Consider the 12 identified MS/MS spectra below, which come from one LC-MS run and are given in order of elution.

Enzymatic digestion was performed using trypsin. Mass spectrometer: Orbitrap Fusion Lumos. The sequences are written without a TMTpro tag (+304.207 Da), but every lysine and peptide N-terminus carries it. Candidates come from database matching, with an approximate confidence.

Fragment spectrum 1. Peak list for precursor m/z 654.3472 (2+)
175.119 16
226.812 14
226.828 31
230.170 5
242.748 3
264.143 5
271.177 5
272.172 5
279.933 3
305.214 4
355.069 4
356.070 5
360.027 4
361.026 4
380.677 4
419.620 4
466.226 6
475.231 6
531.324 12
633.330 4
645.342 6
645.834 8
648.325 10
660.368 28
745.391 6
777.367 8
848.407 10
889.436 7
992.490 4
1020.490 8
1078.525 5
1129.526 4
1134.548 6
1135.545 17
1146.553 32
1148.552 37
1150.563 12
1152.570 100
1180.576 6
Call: NNDEATAIR (99%)
Chemical formula: C47[13C]7H91N15[15N]2O20 | Backbone bonds with an ion: 6 of 8
Annotation: y6 (660.368); y1 (175.119); y5 (531.324); b3 (648.325); b5 (848.407); b4 (777.367); b7 (1020.490); parent-NH3++ (645.834); y8 (889.436); parent-H2O++ (645.342); y2-NH3 (271.177); cleaved tag (305.214); a7 (992.490)

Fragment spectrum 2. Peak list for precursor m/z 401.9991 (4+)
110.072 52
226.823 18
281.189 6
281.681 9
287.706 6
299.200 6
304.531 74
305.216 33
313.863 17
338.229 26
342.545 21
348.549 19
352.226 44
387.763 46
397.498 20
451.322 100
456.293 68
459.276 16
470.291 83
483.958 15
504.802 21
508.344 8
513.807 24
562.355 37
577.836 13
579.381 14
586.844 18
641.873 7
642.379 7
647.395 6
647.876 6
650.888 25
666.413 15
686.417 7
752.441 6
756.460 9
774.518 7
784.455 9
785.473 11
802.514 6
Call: LREVHSQK (99%)
Chemical formula: C58[13C]14H123N17[15N]4O19 | Backbone bonds with an ion: 6 of 7
Annotation: y1 (451.322); b5++ (470.291); imm. H (110.072); b3++ (352.226); y2-NH3 (562.355); cleaved tag (305.216); b6++ (513.807); b6-H2O++ (504.802); parent-H2O++++ (397.498); b5+++ (313.863); y3 (666.413); y2 (579.381); b7++ (577.836); y2-NH3++ (281.681); b3-NH3 (686.417); a4 (774.518); b2++ (287.706); b4 (802.514)

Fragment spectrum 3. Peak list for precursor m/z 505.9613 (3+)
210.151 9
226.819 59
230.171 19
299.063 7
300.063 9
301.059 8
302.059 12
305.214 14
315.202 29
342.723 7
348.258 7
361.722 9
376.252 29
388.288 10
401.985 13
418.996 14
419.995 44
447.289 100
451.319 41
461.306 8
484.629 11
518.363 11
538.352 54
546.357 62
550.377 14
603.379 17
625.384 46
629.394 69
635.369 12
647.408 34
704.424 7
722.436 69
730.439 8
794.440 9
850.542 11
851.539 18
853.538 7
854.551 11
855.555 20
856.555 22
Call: AAVTM(ox)PSSK (99%)
Chemical formula: C53[13C]14H116N12[15N]4O20S | Backbone bonds with an ion: 8 of 8
Annotation: b2 (447.289); b4-H2O (629.394); y4 (722.436); b3 (546.357); y2 (538.352); y3 (625.384); y1 (451.319); b4 (647.408); b1 (376.252); cleaved tag (305.214); parent-CH4SO+++ (484.629); a3 (518.363); y4++ (361.722); b5 (794.440); b5-CH4SO (730.439); a1 (348.258); y4-H2O (704.424)

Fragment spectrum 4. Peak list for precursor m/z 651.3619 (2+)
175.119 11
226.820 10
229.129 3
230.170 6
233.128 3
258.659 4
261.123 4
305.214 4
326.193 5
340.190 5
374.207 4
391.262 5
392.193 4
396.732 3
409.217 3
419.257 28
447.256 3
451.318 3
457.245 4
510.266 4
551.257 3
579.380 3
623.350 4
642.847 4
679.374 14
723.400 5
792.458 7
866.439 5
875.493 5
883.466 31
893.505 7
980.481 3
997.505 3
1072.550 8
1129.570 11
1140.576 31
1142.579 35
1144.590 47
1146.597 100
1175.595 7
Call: NPYLTYAR (99%)
Chemical formula: C54[13C]7H93N13[15N]2O16 | Backbone bonds with an ion: 5 of 7
Annotation: y7 (883.466); b1 (419.257); b3 (679.374); y1 (175.119); b5 (893.505); b4 (792.458); a1 (391.262); y7-NH3 (866.439); b5-H2O (875.493); parent-NH3++ (642.847); y5 (623.350); y4 (510.266); y3-NH3 (392.193); cleaved tag (305.214); int. PYL (374.207); y2-NH3 (229.129); y3 (409.217)

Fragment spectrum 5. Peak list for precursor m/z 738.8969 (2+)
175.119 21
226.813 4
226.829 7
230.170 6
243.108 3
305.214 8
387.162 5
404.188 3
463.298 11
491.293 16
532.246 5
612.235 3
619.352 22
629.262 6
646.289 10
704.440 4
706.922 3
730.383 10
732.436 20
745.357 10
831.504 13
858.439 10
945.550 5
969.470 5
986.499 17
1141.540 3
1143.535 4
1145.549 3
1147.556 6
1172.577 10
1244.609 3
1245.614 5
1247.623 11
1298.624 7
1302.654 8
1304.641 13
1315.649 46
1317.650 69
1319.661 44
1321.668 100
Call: WQIVNQNDR (99%)
Chemical formula: C58[13C]7H102N18[15N]2O19 | Backbone bonds with an ion: 7 of 8
Annotation: b2 (619.352); y1 (175.119); b3 (732.436); y8 (986.499); b1 (491.293); b4 (831.504); a1 (463.298); y6 (745.357); y7 (858.439); parent-NH3++ (730.383); y5 (646.289); cleaved tag (305.214); y5-NH3 (629.262); y8-NH3 (969.470); b5 (945.550); y3-NH3 (387.162); y4 (532.246); a3 (704.440); y3 (404.188)

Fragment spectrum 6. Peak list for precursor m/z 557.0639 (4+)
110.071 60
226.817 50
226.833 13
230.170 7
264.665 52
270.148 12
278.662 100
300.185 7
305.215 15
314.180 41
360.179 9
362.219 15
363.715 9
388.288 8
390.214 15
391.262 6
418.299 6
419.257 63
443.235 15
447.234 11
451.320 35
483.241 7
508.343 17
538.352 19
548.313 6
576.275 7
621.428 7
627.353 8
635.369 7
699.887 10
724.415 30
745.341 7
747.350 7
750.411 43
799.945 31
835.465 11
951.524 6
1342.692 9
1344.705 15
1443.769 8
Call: NHAVTEEIKYWAR (99%)
Chemical formula: C89[13C]14H159N23[15N]4O27 | Backbone bonds with an ion: 6 of 12
Annotation: b2++ (278.662); b1 (419.257); imm. H (110.071); y9++ (750.411); b3++ (314.180); y10++ (799.945); cleaved tag (305.215); b2-NH3++ (270.148); y11++ (835.465); y8++ (699.887); b4++ (363.715); b3 (627.353); y7++ (635.369); a1 (391.262)

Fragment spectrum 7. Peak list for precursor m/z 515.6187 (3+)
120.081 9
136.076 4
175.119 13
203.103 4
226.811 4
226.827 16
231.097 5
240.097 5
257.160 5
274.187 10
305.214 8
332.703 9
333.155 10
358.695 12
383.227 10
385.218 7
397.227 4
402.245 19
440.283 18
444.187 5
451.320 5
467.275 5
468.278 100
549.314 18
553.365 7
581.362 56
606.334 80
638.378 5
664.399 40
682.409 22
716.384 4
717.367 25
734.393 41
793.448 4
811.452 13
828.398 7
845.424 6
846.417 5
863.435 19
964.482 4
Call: YLTEQGFQVR (99%)
Chemical formula: C64[13C]7H110N16[15N]2O20 | Backbone bonds with an ion: 9 of 9
Annotation: b1 (468.278); y5 (606.334); b2 (581.362); y6 (734.393); b3-H2O (664.399); y6-NH3 (717.367); b3 (682.409); y3 (402.245); y7 (863.435); a1 (440.283); y4 (549.314); y1 (175.119); b4 (811.452); y2 (274.187); int. QGF (333.155); imm. F (120.081); cleaved tag (305.214); y3-NH3 (385.218); a2 (553.365); y7-H2O (845.424); int. TE (231.097); y7-NH3 (846.417); y2-NH3 (257.160); y8 (964.482); int. TE-CO (203.103); imm. Y (136.076)

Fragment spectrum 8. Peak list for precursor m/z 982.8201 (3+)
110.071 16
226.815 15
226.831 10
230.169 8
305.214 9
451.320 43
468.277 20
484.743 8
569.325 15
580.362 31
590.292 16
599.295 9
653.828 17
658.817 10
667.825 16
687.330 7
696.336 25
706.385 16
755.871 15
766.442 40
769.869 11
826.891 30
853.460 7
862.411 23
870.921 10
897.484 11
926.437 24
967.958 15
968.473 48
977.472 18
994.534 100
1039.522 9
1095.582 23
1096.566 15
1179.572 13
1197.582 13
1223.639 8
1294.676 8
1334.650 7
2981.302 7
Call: YTHFDAGTHGFNAQTPMWEK (99%)
Chemical formula: C122[13C]14H194N30[15N]4O37S | Backbone bonds with an ion: 17 of 19
Annotation: y5 (994.534); b5 (968.473); y1 (451.320); y3 (766.442); y2 (580.362); b12++ (826.891); b10++ (696.336); b14++ (926.437); b13++ (862.411); y6 (1095.582); b1 (468.277); b9++ (667.825); b3 (706.385); imm. H (110.071); b8-H2O++ (590.292); b2 (569.325); b15-H2O++ (967.958); b8 (1197.582); b8-H2O (1179.572); b11++ (769.869); y4 (897.484); b9-H2O++ (658.817); cleaved tag (305.214); b8++ (599.295); b6 (1039.522); y8 (1294.676); b5++ (484.743); y7 (1223.639); b9 (1334.650); b10-H2O++ (687.330)

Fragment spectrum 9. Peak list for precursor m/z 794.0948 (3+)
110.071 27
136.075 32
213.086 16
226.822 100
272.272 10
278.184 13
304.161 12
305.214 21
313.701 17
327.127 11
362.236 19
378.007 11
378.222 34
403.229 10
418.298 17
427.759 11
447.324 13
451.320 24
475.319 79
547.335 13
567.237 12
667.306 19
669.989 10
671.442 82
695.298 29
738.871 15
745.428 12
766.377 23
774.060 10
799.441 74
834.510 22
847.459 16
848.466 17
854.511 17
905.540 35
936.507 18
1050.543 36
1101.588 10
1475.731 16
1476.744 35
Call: GIPVYAPDNVNHPLWVER (99%)
Chemical formula: C104[13C]7H167N27[15N]2O29 | Backbone bonds with an ion: 10 of 17
Annotation: b4 (671.442); b2 (475.319); y6 (799.441); y8 (1050.543); b6 (905.540); imm. Y (136.075); imm. H (110.071); b5 (834.510); cleaved tag (305.214); b1 (362.236); y7 (936.507); int. PD (213.086); y12 (1475.731); a2 (447.324); y2 (304.161); int. PDN (327.127); y3 (403.229)

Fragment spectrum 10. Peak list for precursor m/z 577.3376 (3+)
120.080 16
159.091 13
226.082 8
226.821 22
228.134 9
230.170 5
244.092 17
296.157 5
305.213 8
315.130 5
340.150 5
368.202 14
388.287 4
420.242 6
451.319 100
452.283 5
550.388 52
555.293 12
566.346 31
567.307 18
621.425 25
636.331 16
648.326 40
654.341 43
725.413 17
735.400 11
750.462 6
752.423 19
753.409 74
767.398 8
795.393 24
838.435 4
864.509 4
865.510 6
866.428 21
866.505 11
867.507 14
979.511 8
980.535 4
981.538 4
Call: FDSVLNEAVK (99%)
Chemical formula: C66[13C]14H130N14[15N]4O23 | Backbone bonds with an ion: 9 of 9
Annotation: y1 (451.319); b4 (753.409); y2 (550.388); b3 (654.341); y3 (621.425); b2 (567.307); a4 (725.413); int. NE (244.092); imm. F (120.080); b3-H2O (636.331); b4-H2O (735.400); int. LN (228.134); cleaved tag (305.213); int. NE-H2O (226.082); y4 (750.462); int. NEA (315.130); b1 (452.283); y5 (864.509); b6 M+1 (981.538); b6 (980.535)

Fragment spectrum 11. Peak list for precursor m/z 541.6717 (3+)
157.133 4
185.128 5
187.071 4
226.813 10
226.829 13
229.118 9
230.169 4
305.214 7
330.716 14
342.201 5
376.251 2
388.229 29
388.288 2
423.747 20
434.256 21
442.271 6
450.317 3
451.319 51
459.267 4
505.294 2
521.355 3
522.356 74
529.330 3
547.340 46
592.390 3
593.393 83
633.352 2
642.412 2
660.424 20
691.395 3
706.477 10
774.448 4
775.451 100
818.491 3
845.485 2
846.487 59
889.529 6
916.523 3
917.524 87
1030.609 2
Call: ELLDAAIAAK (99%)
Chemical formula: C61[13C]14H129N13[15N]4O21 | Backbone bonds with an ion: 9 of 9
Annotation: b4 (775.451); b6 (917.524); y3 (593.393); y2 (522.356); b5 (846.487); y1 (451.319); b2 (547.340); b1 (434.256); b3 (660.424); y4 (706.477); int. LD (229.118); cleaved tag (305.214); a6 (889.529); int. LLD (342.201); int. AI (185.128); int. AI-CO (157.133); int. DA (187.071); b2-H2O (529.330); a5 (818.491); b7 (1030.609); b3-H2O (642.412)

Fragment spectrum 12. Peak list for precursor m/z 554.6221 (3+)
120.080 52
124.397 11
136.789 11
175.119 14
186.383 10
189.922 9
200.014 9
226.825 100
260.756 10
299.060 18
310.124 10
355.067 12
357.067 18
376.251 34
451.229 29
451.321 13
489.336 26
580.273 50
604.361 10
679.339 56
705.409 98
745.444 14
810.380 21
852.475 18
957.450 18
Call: ALTDFMVEFER (99%)
Chemical formula: C69[13C]7H117N15[15N]2O22S | Backbone bonds with an ion: 8 of 10
Annotation: b4 (705.409); y5 (679.339); imm. F (120.080); y4 (580.273); b1 (376.251); y3 (451.229); b2 (489.336); y6 (810.380); y7 (957.450); b5 (852.475); y1 (175.119)